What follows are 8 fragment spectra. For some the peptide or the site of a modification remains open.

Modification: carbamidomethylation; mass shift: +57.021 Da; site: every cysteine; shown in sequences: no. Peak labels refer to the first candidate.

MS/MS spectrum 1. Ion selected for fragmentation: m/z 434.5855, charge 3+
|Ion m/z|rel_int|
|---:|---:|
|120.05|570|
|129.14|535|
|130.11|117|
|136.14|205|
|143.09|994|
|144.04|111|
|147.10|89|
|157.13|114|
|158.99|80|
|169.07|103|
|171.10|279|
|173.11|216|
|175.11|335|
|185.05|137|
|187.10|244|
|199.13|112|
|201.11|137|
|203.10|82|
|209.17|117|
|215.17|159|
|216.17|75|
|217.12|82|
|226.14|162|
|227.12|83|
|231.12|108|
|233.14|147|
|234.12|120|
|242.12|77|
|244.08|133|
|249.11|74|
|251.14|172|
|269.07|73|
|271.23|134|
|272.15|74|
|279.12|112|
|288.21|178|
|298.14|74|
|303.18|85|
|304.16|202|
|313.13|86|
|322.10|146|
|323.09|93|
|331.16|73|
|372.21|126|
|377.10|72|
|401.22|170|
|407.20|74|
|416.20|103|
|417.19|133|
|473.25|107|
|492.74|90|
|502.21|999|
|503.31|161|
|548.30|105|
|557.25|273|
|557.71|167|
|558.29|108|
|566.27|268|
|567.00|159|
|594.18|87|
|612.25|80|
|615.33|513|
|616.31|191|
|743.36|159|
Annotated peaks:
* 175.11 = y1 +R
* 288.21 = y2 +L
* 401.22 = y3 +I
* 502.21 = y4 +T
* 615.33 = y5 +L
* 743.36 = y6 +K
* 473.25 = y8^2+ +SD
* 566.27 = y10^2+ +EG
* 171.10 = b2 +GL
* 143.09 = a2
* 503.31 = y4 M+1
* 616.31 = y5 M+1
Suggested sequence: GLEGSDKLTILR - secure

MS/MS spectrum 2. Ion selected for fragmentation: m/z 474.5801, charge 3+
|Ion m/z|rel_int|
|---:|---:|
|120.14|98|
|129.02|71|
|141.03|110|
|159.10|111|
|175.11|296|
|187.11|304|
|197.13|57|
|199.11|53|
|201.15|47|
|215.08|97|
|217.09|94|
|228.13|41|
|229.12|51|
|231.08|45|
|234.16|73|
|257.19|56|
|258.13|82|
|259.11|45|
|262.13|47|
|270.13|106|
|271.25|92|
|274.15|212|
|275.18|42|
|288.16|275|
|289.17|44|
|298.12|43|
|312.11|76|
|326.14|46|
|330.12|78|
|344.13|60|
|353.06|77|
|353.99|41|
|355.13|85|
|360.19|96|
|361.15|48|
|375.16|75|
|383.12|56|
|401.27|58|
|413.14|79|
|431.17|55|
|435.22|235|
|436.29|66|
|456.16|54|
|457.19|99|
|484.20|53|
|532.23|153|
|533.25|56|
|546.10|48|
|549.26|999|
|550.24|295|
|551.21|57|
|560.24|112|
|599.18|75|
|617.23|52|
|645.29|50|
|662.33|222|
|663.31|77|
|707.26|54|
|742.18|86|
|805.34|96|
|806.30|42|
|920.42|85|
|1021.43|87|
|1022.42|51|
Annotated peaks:
* 175.11 = y1 +R
* 288.16 = y2 +L
* 435.22 = y3 +F
* 549.26 = y4 +N
* 662.33 = y5 +I
* 805.34 = y6 +E[Methyl]
* 920.42 = y7 +D
* 1021.43 = y8 +T
* 187.11 = b2 +AD
* 401.27 = b4 +TL
* 617.23 = b6 +TD
* 532.23 = y4-17
* 645.29 = y5-17
* 383.12 = b4-18
* 484.20 = b5-18
* 599.18 = b6-18
* 742.18 = b7-18
* 159.10 = a2
* 270.13 = y2-18 or b3-18
* 120.14 = F immonium
* 436.29 = y3 M+1
* 533.25 = y4-17 M+1
* 550.24 = y4 M+1
* 663.31 = y5 M+1
* 806.30 = y6 M+1
* 1022.42 = y8 M+1
Suggested sequence: ADTLTDE[Methyl]INFLR - probable

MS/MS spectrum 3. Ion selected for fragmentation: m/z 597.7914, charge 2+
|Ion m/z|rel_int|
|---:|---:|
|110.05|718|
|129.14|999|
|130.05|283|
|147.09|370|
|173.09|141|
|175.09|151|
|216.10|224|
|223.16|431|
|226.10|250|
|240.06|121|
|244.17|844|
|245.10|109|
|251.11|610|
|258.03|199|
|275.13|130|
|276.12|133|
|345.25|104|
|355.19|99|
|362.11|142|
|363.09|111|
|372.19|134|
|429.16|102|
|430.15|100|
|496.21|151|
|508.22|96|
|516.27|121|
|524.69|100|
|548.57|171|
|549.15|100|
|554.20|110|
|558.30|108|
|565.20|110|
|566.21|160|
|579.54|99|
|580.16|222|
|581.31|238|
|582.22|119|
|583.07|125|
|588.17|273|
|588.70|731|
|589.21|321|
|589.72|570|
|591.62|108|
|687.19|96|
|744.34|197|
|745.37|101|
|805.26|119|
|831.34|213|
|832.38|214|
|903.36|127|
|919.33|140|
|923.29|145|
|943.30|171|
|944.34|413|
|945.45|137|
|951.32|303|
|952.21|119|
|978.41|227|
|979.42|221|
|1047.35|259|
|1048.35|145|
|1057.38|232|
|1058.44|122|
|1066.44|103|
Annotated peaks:
* 147.09 = y1 +K
* 244.17 = y2 +P
* 372.19 = y3 +Q
* 429.16 = y4 +G
* 558.30 = y5 +E
* 687.19 = y6 +Q[Deamidated]
* 944.34 = y8 +EQ
* 1057.38 = y9 +L
* 251.11 = b2 +HL
* 508.22 = b4 +EQ
* 951.32 = b8
* 129.14 = y1-18
* 226.10 = y2-18
* 355.19 = y3-17
* 362.11 = b3-18
* 805.26 = b7-18
* 223.16 = a2
* 588.70 = prec-18^2+
* 945.45 = y8 M+1
* 952.21 = b8 M+1
* 1058.44 = y9 M+1
Suggested sequence: HLEQQ[Deamidated]EGQPK - probable

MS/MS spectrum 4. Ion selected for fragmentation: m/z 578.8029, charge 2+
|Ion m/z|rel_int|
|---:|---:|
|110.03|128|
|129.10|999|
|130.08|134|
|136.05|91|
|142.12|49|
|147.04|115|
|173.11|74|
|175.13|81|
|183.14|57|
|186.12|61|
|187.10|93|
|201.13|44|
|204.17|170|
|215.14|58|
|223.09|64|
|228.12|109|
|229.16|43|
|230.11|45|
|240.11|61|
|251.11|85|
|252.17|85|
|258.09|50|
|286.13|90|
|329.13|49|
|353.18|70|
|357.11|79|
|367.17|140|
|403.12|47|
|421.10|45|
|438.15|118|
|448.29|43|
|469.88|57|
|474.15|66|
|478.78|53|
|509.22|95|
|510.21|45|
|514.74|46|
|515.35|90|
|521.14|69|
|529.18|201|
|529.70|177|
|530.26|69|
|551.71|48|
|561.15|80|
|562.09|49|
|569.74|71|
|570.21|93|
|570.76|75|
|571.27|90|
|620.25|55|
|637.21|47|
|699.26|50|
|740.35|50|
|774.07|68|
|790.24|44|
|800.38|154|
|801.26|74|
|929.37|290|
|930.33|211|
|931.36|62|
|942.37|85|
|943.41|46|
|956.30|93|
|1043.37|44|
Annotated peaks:
* 147.04 = y1 +K
* 204.17 = y2 +G
* 367.17 = y3 +Y
* 438.15 = y4 +A
* 509.22 = y5 +A
* 637.21 = y6 +Q
* 800.38 = y7 +Y
* 929.37 = y8 +E
* 529.18 = y9^2+ +K
* 228.12 = b2 +VK
* 357.11 = b3 +E
* 790.24 = b7
* 129.10 = y1-18
* 186.12 = y2-18
* 187.10 = y2-17
* 421.10 = y4-17
* 329.13 = a3
* 569.74 = prec-18^2+
* 136.05 = Y immonium
* 801.26 = y7 M+1
* 930.33 = y8 M+1
Suggested sequence: VKEYQAAYGK - secure

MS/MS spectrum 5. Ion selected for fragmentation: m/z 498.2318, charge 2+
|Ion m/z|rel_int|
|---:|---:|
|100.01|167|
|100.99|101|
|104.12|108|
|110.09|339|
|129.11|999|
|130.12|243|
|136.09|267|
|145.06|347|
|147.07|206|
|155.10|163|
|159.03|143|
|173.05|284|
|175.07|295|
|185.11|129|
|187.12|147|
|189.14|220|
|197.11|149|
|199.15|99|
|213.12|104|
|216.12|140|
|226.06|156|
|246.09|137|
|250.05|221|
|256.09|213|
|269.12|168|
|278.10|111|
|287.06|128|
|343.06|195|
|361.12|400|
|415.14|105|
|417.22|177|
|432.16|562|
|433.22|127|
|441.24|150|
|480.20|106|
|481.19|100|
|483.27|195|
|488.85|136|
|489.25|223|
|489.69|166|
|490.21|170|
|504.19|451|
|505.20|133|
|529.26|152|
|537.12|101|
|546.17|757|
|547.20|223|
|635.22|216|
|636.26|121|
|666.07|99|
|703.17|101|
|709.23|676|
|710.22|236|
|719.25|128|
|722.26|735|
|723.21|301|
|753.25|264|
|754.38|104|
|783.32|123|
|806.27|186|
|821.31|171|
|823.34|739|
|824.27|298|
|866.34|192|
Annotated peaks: none
Suggested sequence: none found

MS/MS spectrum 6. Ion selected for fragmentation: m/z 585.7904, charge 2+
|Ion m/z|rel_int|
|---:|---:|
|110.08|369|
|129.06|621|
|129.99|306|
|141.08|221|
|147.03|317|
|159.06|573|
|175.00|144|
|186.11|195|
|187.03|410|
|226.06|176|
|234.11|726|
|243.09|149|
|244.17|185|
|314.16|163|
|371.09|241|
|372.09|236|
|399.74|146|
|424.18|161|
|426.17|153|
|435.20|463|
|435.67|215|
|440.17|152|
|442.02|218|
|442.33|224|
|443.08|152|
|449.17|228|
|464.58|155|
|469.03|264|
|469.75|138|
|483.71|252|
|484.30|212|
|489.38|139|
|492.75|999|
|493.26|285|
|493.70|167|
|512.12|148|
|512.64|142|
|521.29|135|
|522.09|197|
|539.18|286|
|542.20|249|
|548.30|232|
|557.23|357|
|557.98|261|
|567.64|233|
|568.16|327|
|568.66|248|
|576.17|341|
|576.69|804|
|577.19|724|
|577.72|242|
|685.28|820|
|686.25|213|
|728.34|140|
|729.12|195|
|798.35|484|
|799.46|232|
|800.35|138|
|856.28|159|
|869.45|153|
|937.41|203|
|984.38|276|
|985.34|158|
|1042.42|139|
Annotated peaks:
* 147.03 = y1 +K
* 234.11 = y2 +S
* 371.09 = y3 +H
* 557.23 = y5 +DA
* 685.28 = y6 +K
* 798.35 = y7 +L
* 399.74 = y7^2+
* 869.45 = y8 +A
* 435.20 = y8^2+
* 984.38 = y9 +N[Deamidated]
* 492.75 = y9^2+
* 187.03 = b2 +GE
* 937.41 = b9
* 129.06 = y1-18
* 424.18 = y4-18
* 539.18 = y5-18
* 159.06 = a2
* 576.69 = prec-18^2+
* 110.08 = H immonium
* 686.25 = y6 M+1
* 799.46 = y7 M+1
* 985.34 = y9 M+1
Suggested sequence: GEN[Deamidated]ALKDAHSK - secure

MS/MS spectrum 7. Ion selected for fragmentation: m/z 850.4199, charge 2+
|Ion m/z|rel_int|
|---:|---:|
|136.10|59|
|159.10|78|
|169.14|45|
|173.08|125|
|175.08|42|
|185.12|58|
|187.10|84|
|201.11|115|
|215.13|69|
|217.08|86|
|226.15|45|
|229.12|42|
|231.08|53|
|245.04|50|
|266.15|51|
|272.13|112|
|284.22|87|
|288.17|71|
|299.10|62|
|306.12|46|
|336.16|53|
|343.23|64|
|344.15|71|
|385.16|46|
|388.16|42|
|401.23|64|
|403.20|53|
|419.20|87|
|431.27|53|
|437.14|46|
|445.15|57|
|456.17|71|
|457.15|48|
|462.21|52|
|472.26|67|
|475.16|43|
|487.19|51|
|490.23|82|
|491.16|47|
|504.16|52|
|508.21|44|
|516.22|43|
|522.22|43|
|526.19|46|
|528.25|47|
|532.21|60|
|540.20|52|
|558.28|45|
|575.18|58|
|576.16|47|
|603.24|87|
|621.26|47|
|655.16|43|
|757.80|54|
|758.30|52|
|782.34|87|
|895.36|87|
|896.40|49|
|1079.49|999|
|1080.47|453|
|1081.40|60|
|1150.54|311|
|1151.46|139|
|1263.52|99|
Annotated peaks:
* 175.08 = y1 +R
* 782.34 = y7
* 895.36 = y8 +L
* 1079.49 = y10 +PS
* 540.20 = y10^2+
* 1150.54 = y11 +A
* 1263.52 = y12 +L
* 336.16 = b3 +MGF
* 437.14 = b4 +T
* 621.26 = b6 +LA
* 245.04 = y2-17
* 401.23 = y4-17
* 419.20 = b4-18
* 532.21 = b5-18
* 603.24 = b6-18
* 522.22 = a5
* 896.40 = y8 M+1
* 1080.47 = y10 M+1
* 1151.46 = y11 M+1
Suggested sequence: MGFTLAPSLGCFVGSR - probable

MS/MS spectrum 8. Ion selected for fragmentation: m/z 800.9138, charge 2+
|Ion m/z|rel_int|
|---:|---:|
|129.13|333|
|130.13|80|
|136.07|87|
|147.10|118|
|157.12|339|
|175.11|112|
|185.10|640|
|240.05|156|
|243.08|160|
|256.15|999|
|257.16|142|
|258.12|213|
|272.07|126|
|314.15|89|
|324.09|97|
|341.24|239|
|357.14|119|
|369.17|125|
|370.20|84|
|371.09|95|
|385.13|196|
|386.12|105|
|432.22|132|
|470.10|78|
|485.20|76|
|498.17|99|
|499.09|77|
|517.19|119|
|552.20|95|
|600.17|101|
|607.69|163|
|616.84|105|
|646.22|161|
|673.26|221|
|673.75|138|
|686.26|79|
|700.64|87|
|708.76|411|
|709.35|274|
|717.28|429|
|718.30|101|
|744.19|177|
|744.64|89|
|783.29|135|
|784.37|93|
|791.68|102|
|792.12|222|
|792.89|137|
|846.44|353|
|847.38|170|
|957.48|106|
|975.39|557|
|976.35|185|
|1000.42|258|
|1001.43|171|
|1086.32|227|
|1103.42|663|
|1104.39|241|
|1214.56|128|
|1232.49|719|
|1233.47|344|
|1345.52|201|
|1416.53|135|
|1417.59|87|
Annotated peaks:
* 147.10 = y1 +K
* 432.22 = y3 +RE
* 646.22 = y5 +E[Methyl]A
* 717.28 = y6 +A
* 846.44 = y7 +E
* 975.39 = y8 +E
* 1103.42 = y9 +Q
* 552.20 = y9^2+
* 1232.49 = y10 +E
* 616.84 = y10^2+
* 1345.52 = y11 +L
* 673.26 = y11^2+
* 1416.53 = y12 +A
* 708.76 = y12^2+
* 744.19 = y13^2+ +A
* 185.10 = b2 +LA
* 256.15 = b3 +A
* 369.17 = b4 +L
* 498.17 = b5 +E
* 129.13 = y1-18
* 258.12 = y2-18
* 485.20 = y4-18
* 157.12 = a2
* 341.24 = a4
* 470.10 = a5
* 792.12 = prec-18^2+
* 718.30 = y6 M+1
* 847.38 = y7 M+1
* 976.35 = y8 M+1
* 1104.39 = y9 M+1
* 1233.47 = y10 M+1
* 1417.59 = y12 M+1
Suggested sequence: LAALEQEEAE[Methyl]AREK - uncertain; alternatively LAALEQEEAEARE[Methyl]K - outside chance; alternatively LAALEQEEAEAR[Methyl]EK - outside chance
Too few site-determining ions to place the modification firmly.

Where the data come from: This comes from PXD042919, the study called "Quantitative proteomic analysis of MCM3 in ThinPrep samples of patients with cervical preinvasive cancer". This one is from Homo sapiens. Pilot clinical proteomics study testing whether proteins measured in residual ThinPrep cervical cytology samples (notably MCM3 and EVPL) can discriminate women with no lesion (NILM), ASC-US and low-grade lesion or worse (≥LSIL). These runs are the label-free DDA shotgun analyses of individual patient ThinPrep samples, measured in monthly batches on two Orbitrap instruments; targeted PRM was used for quantification. Proteins were subjected to digestion with trypsin. Fragment masses are of low resolution, good to about 0.5 m/z.